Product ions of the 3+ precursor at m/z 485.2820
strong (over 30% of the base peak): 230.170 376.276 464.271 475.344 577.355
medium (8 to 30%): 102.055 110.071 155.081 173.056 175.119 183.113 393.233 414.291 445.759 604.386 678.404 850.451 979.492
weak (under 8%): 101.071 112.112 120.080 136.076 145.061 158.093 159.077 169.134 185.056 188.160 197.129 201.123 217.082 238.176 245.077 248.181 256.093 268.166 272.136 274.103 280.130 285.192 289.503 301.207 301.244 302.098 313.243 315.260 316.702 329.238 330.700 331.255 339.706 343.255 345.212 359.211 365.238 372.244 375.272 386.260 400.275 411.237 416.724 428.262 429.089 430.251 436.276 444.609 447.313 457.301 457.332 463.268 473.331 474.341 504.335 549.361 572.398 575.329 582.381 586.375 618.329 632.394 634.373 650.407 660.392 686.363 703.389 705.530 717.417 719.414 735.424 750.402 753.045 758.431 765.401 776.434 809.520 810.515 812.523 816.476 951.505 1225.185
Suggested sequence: (+229.16)-YALTGDEVK(+229.16) - very high, 99%
Explained intensity: 66%; Cleavages seen: 8 of 8; Precursor neutral mass: 1452.824 Da; Order taken from the database: none
Peak assignments:
| m/z | ion |
|---|---|
| 376.276 | y1 |
| 475.344 | y2 |
| 238.176 | y2++ |
| 604.386 | y3 |
| 719.414 | y4 |
| 776.434 | y5 |
| 393.233 | b1 |
| 464.271 | b2 |
| 577.355 | b3 |
| 678.404 | b4 |
| 735.424 | b5 |
| 850.451 | b6 |
| 979.492 | b7 |
| 457.332 | y2-H2O |
| 586.375 | y3-H2O |
| 758.431 | y5-H2O |
| 660.392 | b4-H2O |
| 717.417 | b5-H2O |
| 365.238 | a1 |
| 436.276 | a2 |
| 549.361 | a3 |
| 650.407 | a4 |
| 951.505 | a7 |
| 145.061 | int(GD-CO) |
| 159.077 | int(TG) |
| 173.056 | int(GD) |
| 217.082 | int(DE-CO) |
| 245.077 | int(DE) |
| 256.093 | int(TGD-H2O) |
| 274.103 | int(TGD) |
| 302.098 | int(GDE) |
| 102.055 | Imm-E |
| 136.076 | Imm-Y |
| 230.170 | intact tag |

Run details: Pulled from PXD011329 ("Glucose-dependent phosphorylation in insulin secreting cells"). The sample comes from Rattus norvegicus. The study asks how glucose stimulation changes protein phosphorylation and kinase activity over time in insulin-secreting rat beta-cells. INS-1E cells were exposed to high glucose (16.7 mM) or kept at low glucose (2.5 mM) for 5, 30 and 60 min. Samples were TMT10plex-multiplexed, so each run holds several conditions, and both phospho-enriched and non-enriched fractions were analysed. The proteins underwent trypsin digestion. Acquired on LTQ Orbitrap Elite.